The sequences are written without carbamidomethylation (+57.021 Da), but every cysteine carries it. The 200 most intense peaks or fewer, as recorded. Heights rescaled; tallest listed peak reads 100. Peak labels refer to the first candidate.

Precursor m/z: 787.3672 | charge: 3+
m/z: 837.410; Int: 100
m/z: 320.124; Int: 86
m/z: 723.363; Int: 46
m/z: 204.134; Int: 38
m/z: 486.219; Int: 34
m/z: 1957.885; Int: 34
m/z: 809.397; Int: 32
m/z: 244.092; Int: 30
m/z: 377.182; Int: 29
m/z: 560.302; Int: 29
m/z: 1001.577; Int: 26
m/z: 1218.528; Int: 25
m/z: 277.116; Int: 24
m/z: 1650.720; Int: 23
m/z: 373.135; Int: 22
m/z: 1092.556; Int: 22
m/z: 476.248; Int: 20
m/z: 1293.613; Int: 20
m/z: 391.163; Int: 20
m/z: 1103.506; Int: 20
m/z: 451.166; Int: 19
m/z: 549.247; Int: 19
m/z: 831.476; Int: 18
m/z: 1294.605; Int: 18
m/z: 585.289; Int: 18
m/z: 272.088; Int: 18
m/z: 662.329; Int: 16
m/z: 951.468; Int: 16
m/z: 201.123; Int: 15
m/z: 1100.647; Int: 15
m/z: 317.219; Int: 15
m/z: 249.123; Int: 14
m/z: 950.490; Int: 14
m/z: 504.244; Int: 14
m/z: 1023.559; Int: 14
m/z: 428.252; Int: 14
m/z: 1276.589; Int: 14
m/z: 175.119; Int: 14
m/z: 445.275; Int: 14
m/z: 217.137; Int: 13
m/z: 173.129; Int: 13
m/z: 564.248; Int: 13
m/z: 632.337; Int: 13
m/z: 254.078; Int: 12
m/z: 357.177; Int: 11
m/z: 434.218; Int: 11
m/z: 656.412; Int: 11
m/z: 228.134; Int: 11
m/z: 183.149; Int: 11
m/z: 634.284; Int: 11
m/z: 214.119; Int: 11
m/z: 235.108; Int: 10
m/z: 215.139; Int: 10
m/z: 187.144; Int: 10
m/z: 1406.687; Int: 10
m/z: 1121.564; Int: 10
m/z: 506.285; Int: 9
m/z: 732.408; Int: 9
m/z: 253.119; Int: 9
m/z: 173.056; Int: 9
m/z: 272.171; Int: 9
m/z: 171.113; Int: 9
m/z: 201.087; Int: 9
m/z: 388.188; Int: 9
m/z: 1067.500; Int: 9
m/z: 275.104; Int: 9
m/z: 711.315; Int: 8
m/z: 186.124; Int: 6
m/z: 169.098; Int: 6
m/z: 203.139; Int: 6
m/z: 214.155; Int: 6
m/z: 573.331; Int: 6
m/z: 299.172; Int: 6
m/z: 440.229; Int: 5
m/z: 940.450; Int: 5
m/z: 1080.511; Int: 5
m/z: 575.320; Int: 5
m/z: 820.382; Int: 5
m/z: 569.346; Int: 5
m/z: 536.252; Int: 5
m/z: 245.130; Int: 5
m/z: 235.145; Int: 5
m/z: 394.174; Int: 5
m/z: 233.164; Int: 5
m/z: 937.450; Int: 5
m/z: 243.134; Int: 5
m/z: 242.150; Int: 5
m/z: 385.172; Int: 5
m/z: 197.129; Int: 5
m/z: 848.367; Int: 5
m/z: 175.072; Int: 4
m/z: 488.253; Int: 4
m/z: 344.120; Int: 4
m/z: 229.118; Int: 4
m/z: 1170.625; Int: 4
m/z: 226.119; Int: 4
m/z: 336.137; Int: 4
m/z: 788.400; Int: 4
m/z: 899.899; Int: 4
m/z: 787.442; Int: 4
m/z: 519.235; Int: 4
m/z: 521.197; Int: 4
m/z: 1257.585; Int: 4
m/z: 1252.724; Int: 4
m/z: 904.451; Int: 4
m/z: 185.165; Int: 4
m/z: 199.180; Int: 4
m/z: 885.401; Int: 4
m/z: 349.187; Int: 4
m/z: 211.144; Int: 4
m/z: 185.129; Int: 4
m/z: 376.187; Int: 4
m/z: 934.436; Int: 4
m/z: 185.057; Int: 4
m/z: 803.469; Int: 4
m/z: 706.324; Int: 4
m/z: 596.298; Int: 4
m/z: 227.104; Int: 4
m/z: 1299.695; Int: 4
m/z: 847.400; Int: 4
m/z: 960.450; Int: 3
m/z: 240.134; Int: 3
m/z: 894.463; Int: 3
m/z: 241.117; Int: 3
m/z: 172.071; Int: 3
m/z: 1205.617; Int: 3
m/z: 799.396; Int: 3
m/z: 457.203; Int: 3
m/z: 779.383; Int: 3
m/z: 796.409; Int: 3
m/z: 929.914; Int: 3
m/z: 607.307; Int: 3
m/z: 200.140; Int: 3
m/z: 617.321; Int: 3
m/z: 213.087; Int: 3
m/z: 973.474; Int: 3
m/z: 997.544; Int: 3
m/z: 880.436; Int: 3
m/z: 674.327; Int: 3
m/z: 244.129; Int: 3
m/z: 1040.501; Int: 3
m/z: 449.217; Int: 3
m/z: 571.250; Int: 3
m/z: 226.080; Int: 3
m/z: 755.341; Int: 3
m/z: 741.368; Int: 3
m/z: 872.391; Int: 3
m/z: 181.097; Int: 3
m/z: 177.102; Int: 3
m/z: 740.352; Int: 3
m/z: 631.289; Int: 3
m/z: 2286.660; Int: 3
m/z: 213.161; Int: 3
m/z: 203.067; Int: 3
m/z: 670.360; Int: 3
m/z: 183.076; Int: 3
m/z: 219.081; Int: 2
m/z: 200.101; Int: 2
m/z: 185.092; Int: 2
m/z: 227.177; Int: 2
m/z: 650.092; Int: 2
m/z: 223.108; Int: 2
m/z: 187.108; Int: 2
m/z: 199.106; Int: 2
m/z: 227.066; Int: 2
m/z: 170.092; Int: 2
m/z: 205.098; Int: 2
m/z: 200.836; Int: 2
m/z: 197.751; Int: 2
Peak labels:
204.134: y2 +GK
317.219: y3 +I
445.275: y4 +Q
560.302: y5 +D
723.363: y6 +Y
837.410: y7 +N
950.490: y8 +I
1121.564: y10 +GN
1293.613: y12 +GD
1406.687: y13 +I
173.056: b2 +DG
320.124: b3 +F
451.166: b4 +M
564.248: b5 +L
711.315: b6 +F
1067.500: b9 +DQI
186.124: y2-H2O
187.108: y2-NH3
428.252: y4-NH3
820.382: y7-NH3
1276.589: y12-NH3
536.252: a5
299.172: QIG internal
336.137: GFM internal
344.120: GDGN internal
357.177: DQI internal
376.187: LFD internal
391.163: FDQ internal
504.244: LFDQ internal
521.197: NYDQ internal
Suggested sequence: DGFMLFDQIGDGNINYDQIGK
How sure: almost certain, 99%
Modified residues: none | Elemental formula: C104H154N26O35S | Monoisotopic mass: 2359.0791 Da | Explained intensity: 34% | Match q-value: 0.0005 | Protein: EF-hand domain-containing protein (NEMVEDRAFT_v1g160634, A7RMQ2) | Position in protein: 13-33 | Taxon: Nematostella vectensis | Neutral mass: 2359.080 Da

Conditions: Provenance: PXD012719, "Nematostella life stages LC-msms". The sample was obtained from Nematostella vectensis. Digestion of the proteins employed trypsin. Measured on Q Exactive. Fragment m/z values are singly charged equivalents where a charge could be assigned, and as recorded otherwise.